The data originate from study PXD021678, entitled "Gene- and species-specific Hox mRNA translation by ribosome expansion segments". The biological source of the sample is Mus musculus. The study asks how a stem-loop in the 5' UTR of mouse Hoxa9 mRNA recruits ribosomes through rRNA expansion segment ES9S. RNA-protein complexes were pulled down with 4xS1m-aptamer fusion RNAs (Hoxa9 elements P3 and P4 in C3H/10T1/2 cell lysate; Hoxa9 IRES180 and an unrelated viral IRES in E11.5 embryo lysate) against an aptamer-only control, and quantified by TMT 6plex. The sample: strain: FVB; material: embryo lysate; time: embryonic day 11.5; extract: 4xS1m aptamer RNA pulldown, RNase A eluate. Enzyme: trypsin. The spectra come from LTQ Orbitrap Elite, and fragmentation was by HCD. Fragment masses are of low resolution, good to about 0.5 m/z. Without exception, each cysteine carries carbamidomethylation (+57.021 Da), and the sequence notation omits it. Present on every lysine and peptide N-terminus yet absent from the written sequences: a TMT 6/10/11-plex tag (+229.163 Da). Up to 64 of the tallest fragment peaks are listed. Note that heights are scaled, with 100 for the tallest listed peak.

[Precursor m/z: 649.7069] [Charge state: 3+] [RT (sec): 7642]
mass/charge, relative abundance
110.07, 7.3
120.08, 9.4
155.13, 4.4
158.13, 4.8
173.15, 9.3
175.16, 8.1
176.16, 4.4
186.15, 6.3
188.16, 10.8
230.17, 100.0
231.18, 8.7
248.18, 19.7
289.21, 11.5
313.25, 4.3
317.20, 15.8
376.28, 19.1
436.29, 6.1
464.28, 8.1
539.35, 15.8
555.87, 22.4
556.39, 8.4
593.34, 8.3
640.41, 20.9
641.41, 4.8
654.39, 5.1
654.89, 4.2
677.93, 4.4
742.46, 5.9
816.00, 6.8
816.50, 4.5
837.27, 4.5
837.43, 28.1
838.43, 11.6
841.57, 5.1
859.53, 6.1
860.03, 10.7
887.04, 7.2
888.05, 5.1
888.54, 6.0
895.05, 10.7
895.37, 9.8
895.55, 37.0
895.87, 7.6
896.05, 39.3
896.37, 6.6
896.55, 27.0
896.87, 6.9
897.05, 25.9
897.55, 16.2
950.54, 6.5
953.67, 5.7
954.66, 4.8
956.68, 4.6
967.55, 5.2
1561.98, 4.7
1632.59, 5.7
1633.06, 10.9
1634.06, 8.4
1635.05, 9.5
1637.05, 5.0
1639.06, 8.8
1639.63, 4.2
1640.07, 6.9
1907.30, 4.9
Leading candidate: SFEEDLKTYK
Posterior probability: 99%
PTMs: only the fixed ones; Formula: C81[13C]12H146N15[15N]3O26; Share of listed intensity explained: 29%; Bond coverage: 8 of 9; From protein: Endoribonuclease Dicer (Dicer1, Q8R418); Position in protein: 571-580; Species: Mus musculus; Order not shown by the fragments: E4-D5
Assignments: 120.08 (Imm-F), 289.21 (a1), 317.20 (b1), 376.28 (y1), 436.29 (a2), 464.28 (b2), 539.35 (y2), 555.87 (y5^2), 593.34 (b3), 640.41 (y3), 641.41 (y3 isotope), 654.39 (b7^2), 677.93 (y7^2), 742.46 (y8^2), 816.00 (y9^2), 837.43 (b5), 838.43 (b5 isotope), 950.54 (b6)